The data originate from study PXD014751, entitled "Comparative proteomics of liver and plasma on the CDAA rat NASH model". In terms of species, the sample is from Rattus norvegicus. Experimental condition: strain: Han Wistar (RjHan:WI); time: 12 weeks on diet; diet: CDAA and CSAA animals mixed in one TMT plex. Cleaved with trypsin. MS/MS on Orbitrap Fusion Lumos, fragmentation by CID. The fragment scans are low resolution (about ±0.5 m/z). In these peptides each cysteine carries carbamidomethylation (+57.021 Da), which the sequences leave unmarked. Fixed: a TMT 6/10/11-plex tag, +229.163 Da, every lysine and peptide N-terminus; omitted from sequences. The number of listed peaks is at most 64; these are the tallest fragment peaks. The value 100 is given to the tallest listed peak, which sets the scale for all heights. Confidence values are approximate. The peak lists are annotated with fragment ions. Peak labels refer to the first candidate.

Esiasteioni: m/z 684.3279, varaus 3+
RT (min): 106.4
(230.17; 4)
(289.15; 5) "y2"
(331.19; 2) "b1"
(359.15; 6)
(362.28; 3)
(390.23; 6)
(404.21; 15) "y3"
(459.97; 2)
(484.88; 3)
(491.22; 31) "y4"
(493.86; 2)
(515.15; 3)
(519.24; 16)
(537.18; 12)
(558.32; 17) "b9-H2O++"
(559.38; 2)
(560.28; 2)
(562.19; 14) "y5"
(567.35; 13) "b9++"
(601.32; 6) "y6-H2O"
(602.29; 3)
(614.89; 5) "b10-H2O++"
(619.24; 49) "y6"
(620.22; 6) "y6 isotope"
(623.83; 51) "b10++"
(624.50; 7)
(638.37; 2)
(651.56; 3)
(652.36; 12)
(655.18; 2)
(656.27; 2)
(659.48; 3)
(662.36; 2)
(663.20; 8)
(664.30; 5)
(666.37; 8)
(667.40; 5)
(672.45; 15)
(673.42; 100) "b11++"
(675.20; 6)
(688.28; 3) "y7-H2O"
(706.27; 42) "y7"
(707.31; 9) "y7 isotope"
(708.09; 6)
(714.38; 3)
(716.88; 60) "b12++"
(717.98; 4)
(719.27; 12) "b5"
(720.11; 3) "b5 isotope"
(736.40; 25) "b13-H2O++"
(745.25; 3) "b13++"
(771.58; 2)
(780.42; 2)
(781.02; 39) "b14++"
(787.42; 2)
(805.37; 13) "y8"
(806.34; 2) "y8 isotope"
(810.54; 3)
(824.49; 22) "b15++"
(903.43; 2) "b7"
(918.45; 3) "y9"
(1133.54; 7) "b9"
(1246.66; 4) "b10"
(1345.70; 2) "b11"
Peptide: TEDGSPSTELVSGASDNR (99%)
Molecular formula: C79[13C]4H136N23[15N]O36
Precursor mass error: -1.7 ppm
Bond coverage: 11 of 17
Precursor neutral mass: 2049.962 Da